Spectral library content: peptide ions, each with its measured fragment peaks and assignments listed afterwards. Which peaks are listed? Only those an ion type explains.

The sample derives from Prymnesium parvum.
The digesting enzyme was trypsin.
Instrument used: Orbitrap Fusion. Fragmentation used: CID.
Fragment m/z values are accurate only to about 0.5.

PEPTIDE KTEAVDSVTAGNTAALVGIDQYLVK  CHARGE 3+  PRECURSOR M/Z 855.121
1) 246.25 : 26 <y2>
2) 522.28 : 82 <y4>
3) 529.32 : 33 <b5>
4) 650.44 : 74 <y5>
5) 709.02 : 54 <b15++>
6) 747.40 : 28 <y6-H2O>
7) 756.43 : 114 <b16-H2O++>
8) 765.47 : 478 <y6>
9) 766.39 : 42 <y6 isotope>
10) 805.95 : 116 <b17-H2O++>
11) 812.50 : 41 <b8-H2O>
12) 814.98 : 321 <b17++>
13) 830.50 : 91 <b8>
14) 831.31 : 38 <b8 isotope>
15) 843.50 : 117 <b18++>
16) 878.48 : 292 <y7>
17) 879.53 : 105 <y7 isotope>
18) 891.11 : 32 <b19-H2O++>
19) 899.96 : 45 <b19++>
20) 935.59 : 1000 <y8>
21) 936.60 : 191 <y8 isotope>
22) 1021.56 : 84 <b21++>
23) 1034.67 : 247 <y9>
24) 1035.65 : 53 <y9 isotope>
25) 1147.70 : 46 <y10>
26) 1148.68 : 25 <y10 isotope>
27) 1150.70 : 112 <b23-H2O++>
28) 1159.62 : 182 <b23++>
29) 1200.08 : 97 <b24-H2O++>
30) 1209.16 : 357 <b24++>
31) 1416.71 : 24 <b15>
Assignment confidence: 99%

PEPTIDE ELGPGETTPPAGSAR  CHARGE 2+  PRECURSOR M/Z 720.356
1) 390.16 : 125 <y4>
2) 436.21 : 107 <b5-H2O>
3) 555.35 : 43 <a6>
4) 558.24 : 79 <y6>
5) 565.20 : 151 <b6-H2O>
6) 570.86 : 166 <y12++>
7) 583.31 : 93 <b6>
8) 599.22 : 319 <y13++>
9) 655.40 : 1000 <y7>
10) 656.35 : 500 <y7 isotope>
11) 666.38 : 85 <b7-H2O>
12) 684.22 : 62 <b7>
13) 711.38 : 345 <p-H2O++>
14) 756.41 : 322 <y8>
15) 767.39 : 158 <b8-H2O>
16) 785.26 : 149 <b8>
17) 786.25 : 61 <b8 isotope>
18) 857.46 : 498 <y9>
19) 858.33 : 82 <y9 isotope>
20) 986.46 : 87 <y10>
Assignment confidence: 99%

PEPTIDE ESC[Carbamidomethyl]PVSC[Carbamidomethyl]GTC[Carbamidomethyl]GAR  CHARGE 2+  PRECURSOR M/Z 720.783
1) 303.16 : 162 <y3>
2) 359.11 : 354 <b3-H2O>
3) 377.15 : 249 <b3>
4) 456.09 : 155 <b4-H2O>
5) 532.79 : 340 <y10++>
6) 573.16 : 498 <b5>
7) 612.83 : 406 <y11++>
8) 621.36 : 474 <y6>
9) 642.28 : 173 <b6-H2O>
10) 656.28 : 115 <y12++>
11) 711.70 : 249 <p-H2O++>
12) 781.45 : 449 <y7>
13) 820.24 : 150 <b7>
14) 868.34 : 651 <y8>
15) 1064.45 : 1000 <y10>
16) 1065.54 : 493 <y10 isotope>
Assignment confidence: 99%

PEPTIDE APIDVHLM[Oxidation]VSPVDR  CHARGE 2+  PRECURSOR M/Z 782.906
1) 397.35 : 250 <b4>
2) 486.34 : 650 <y4>
3) 573.32 : 480 <y5>
4) 642.42 : 387 <y11++>
5) 672.39 : 152 <y6>
6) 746.51 : 316 <b7>
7) 774.29 : 1000 <p-H2O++>
8) 819.54 : 155 <y7>
9) 932.57 : 610 <y8>
10) 992.49 : 245 <b9>
11) 1061.54 : 147 <b10-H2O>
12) 1069.61 : 511 <y9>
13) 1070.52 : 136 <y9 isotope>
14) 1079.47 : 178 <b10>
15) 1168.67 : 139 <y10>
16) 1390.78 : 242 <b13>
Assignment confidence: 99%

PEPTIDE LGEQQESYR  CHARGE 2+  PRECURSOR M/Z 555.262
1) 171.16 : 55 <b2>
2) 175.15 : 83 <y1>
3) 300.17 : 112 <b3>
4) 338.21 : 164 <y2>
5) 410.16 : 48 <b4-H2O>
6) 425.24 : 562 <y3>
7) 428.26 : 108 <b4>
8) 536.20 : 181 <y4-H2O>
9) 546.36 : 1000 <p-H2O++>
10) 665.27 : 56 <y5-NH3>
11) 682.35 : 443 <y5>
12) 685.39 : 72 <b6>
13) 810.35 : 266 <y6>
14) 939.48 : 92 <y7>
15) 996.47 : 172 <y8>
Assignment confidence: 99%

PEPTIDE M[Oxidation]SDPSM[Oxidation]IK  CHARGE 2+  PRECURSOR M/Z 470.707
1) 147.13 : 48 <y1>
2) 207.16 : 34 <a2>
3) 235.05 : 211 <b2>
4) 242.17 : 65 <y2-H2O>
5) 260.16 : 94 <y2>
6) 332.15 : 36 <b3-H2O>
7) 350.14 : 334 <b3>
8) 407.20 : 44 <y3>
9) 461.67 : 1000 <p-H2O++>
10) 494.32 : 33 <y4>
11) 591.36 : 564 <y5>
12) 681.34 : 130 <b6>
13) 682.42 : 40 <b6 isotope>
14) 706.35 : 257 <y6>
15) 793.37 : 62 <y7>
16) 794.51 : 173 <b7>
Assignment confidence: 99%